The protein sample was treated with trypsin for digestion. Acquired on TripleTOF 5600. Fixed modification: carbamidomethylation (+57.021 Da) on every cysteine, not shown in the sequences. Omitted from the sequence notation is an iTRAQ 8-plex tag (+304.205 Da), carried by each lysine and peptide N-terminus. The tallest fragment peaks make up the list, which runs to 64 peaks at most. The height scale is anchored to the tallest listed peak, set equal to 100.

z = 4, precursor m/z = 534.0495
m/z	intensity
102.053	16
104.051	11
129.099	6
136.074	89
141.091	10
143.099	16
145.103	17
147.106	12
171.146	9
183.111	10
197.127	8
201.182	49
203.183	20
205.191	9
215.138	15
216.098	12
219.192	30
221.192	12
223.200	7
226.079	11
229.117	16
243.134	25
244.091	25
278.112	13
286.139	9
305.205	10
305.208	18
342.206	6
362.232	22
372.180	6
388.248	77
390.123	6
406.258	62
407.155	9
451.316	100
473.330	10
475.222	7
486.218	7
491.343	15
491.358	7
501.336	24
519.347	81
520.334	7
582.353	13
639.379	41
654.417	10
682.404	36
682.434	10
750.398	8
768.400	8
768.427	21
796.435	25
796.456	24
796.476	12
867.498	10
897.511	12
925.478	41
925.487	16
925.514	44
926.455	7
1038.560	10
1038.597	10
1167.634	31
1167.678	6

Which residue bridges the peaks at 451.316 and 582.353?
Here the gap is 131.037, a match for methionine (M) with its residue mass of 131.040.

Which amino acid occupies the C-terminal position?
It is lysine (K).

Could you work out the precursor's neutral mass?
Multiplying (m/z − 1.00728) by 4 gives a neutral mass of 2132.169 Da.

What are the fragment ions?
451.316 y1+ +K; 582.353 y2+ +M; 639.379 y3+ +G; 768.427 y4+ +E; 867.498 y5+ +V; 406.258 b1+ +T; 519.347 b2+ +L; 682.404 b3+ +Y; 796.456 b4+ +N; 925.487 b5+ +E; 1038.560 b6+ +L; 1167.634 b7+ +E; 750.398 y4-H2O+; 501.336 b2-H2O+; 491.343 a2+; 654.417 a3+; 215.138 int. EL-CO; 216.098 int. NE-CO; 229.117 int. EV; 243.134 int. EL; 244.091 int. NE; 278.112 int. YN; 286.139 int. VEG; 407.155 int. YNE; 486.218 int. NELE; 104.051 immonium M; 136.074 immonium Y

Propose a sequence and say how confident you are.
  TLYNELEVVEGMK	near certain

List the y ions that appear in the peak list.
y1, y2, y3, y4 and y5.

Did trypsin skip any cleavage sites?
None were missed.